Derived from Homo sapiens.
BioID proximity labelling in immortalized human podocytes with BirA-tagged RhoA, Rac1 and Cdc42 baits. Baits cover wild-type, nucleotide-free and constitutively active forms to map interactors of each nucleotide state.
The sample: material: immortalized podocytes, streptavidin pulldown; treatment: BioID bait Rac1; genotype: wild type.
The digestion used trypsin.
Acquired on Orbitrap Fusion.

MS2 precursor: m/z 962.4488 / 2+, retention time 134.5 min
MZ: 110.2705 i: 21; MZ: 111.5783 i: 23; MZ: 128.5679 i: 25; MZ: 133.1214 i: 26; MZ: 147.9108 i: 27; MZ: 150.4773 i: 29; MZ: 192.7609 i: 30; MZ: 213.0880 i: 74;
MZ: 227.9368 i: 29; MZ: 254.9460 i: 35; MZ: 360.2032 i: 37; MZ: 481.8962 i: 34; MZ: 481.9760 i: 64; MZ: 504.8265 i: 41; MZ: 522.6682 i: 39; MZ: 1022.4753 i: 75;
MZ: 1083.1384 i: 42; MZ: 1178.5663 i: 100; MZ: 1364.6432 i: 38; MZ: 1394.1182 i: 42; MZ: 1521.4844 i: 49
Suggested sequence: FSPDLWGVSVC(+58.01)TVDGQR, very likely, 90%
Molecular formula: C84H126N22O28S | Mass error: -0.1 ppm | Matched intensity: 28% | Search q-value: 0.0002 | Order not shown by the fragments: F1-L5, G7-V8, S9-D14, G15-R17
Ions assigned:
  1178.5663 y11
  1022.4753 y9
  1364.6432 y12
  360.2032 y3